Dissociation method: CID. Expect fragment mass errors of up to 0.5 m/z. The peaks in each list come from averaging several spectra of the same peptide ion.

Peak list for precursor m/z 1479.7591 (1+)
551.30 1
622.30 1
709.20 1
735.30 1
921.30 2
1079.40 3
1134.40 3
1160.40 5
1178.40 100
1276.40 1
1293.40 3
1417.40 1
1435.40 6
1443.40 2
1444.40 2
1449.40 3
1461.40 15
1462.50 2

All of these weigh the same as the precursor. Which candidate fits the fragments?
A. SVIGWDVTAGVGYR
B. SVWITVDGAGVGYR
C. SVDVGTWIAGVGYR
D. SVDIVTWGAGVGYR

Candidate C: SVDVGTWIAGVGYR. Matches (b and y ions) = 3 for A, 3 for B, 7 for C and 4 for D.

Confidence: very strong
Assignments: 1079.40 = y10 | 1178.40 = y11 | 1293.40 = y12 | 1461.40 = parent-H2O